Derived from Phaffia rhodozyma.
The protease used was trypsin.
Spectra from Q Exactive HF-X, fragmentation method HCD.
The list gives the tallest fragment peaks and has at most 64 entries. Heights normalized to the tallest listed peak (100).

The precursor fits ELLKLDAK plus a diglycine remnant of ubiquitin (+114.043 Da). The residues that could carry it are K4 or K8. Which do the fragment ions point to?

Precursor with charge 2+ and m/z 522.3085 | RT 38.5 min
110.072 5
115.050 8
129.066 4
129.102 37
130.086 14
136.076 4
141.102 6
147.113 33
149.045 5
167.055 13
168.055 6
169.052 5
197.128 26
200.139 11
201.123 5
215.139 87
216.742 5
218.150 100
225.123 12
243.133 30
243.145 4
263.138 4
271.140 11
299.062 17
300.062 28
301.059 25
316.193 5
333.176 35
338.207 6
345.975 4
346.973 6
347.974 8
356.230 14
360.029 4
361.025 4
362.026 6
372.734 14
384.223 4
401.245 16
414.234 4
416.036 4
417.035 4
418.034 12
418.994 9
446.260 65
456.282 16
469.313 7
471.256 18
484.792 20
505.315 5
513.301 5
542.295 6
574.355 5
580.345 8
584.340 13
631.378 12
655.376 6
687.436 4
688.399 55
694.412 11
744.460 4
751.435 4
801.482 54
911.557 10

K4 fits y2 at 218.150, y3 at 333.176 and y4 at 446.260; the alternative, K8, fails to. The site is K4, and the peptide is written ELLK[+114.0429]LDAK.

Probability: 99%
Assignments: y1-H2O at 129.102, y1-NH3 at 130.086, y1 at 147.113, y2-H2O at 200.139, y2-NH3 at 201.123, a2 at 215.139, y2 at 218.150, b2-H2O at 225.123, b2 at 243.133, y3 at 333.176, b3-H2O at 338.207, int. LK[+114.0429] at 356.230, y6^2 at 401.245, y4 at 446.260, int. LLK[+114.0429] at 469.313, int. K[+114.0429]LD at 471.256, p-H2O^2 at 513.301, int. K[+114.0429]LDA at 542.295, b4-H2O at 580.345, int. LK[+114.0429]LD at 584.340, y5 at 688.399, b5-NH3 at 694.412, y6 at 801.482